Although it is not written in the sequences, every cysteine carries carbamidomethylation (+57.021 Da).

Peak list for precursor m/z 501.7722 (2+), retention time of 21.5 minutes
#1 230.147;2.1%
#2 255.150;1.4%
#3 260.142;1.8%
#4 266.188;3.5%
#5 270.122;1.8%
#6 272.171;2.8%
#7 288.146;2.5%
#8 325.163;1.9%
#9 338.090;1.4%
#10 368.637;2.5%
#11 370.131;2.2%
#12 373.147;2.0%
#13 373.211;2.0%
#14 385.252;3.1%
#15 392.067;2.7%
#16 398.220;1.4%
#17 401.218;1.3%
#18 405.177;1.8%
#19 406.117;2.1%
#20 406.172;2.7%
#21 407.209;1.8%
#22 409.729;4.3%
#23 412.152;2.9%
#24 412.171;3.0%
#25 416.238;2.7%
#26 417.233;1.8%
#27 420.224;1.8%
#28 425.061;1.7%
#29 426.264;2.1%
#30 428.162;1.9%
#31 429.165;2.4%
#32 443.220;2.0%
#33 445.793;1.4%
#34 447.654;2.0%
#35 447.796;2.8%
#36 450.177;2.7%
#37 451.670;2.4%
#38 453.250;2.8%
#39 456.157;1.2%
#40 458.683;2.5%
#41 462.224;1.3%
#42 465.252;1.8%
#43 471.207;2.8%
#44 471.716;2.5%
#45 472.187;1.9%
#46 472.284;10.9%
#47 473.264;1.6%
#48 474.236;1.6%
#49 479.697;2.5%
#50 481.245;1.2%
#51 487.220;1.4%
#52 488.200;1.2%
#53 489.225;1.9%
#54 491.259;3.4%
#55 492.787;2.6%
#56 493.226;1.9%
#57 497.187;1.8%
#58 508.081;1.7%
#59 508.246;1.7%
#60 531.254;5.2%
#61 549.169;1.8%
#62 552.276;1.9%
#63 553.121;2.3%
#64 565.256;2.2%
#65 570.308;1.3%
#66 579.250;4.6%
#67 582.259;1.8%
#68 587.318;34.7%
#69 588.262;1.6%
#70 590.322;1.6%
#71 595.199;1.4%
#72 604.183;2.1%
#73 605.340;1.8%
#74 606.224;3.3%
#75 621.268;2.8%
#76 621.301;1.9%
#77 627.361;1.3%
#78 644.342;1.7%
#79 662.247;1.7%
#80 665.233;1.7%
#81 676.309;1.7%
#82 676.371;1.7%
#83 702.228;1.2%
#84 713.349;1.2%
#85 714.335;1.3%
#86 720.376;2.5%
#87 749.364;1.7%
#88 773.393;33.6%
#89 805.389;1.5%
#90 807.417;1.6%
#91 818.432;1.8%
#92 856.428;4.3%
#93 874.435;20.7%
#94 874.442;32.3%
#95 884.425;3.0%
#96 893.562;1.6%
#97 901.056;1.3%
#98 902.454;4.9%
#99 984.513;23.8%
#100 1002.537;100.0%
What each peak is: 272.17 y2 +PR; 385.25 y3 +L; 472.28 y4 +S; 587.32 y5 +D; 773.39 y6 +W; 874.44 y7 +T; 230.15 b2 +KT; 531.25 b4 +WD; 255.15 y2-NH3; 856.43 y7-H2O; 398.22 b3-H2O; 713.35 b6-H2O; 714.34 b6-NH3; 1002.54 precursor
What it could be:
* KTWDSLPR (confidence 0.99)
Modifications: none
Calculated mass: 1001.5294 Da
Explained intensity: 51%
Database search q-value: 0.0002
Taxon: Caulobacter vibrioides
Observed mass: 1001.530 Da

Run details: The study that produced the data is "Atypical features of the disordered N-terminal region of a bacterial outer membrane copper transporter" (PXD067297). Material from Caulobacter vibrioides NA1000 was analysed. Sample details: strain: NA1000; medium: PYE. Cleavage enzyme: trypsin. Instrument used: timsTOF Pro.